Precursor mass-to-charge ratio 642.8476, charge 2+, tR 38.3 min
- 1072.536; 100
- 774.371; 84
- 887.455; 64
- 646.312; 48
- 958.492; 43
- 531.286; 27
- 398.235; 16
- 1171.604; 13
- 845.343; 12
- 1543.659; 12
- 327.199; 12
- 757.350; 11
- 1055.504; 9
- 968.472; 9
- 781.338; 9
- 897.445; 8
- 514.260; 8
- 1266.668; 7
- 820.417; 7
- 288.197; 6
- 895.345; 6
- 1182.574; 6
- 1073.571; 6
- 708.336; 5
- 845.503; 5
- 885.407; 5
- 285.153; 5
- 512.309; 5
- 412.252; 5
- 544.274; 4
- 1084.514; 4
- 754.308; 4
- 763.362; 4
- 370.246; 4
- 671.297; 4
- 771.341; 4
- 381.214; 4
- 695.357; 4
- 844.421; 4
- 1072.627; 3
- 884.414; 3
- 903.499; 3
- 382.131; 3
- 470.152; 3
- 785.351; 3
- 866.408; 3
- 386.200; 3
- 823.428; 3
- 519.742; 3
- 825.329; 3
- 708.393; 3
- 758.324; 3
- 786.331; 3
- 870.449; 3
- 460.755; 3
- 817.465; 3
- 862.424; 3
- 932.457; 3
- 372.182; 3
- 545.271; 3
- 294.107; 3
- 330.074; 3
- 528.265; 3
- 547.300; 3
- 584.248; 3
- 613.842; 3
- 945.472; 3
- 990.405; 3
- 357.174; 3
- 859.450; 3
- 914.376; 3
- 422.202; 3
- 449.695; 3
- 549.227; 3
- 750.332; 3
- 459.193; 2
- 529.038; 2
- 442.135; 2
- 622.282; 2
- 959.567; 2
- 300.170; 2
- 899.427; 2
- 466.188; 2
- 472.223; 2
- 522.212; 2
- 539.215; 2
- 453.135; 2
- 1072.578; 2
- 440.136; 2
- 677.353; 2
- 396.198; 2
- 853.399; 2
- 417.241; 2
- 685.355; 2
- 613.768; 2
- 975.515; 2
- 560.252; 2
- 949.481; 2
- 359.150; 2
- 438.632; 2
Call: IVNALQDNEIR, probability 99%
PTMs: none
Elemental formula: C54H93N17O19
Theoretical neutral mass: 1283.6834 Da
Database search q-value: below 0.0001
From protein: LOW QUALITY PROTEIN: apolipoprotein Bb, tandem duplicate 1 (apobb.1, A0A6P6RLQ1)
Residues: 597-607
Order not fixed by the main ion series: E9-R11
Peak assignments: y9 at 1072.536, y6 at 774.371, y7 at 887.455, y5 at 646.312, y8 at 958.492, y4 at 531.286, b4 at 398.235, y10 at 1171.604, b3 at 327.199, y6-NH3 at 757.350, y9-NH3 at 1055.504, y4-NH3 at 514.260, internal VNA at 285.153, a4 at 370.246, b4-NH3 at 381.214, internal LQD at 357.174, y3 at 417.241

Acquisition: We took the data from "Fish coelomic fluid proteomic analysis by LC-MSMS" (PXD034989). Digestion was done with trypsin. Recorded on timsTOF Pro.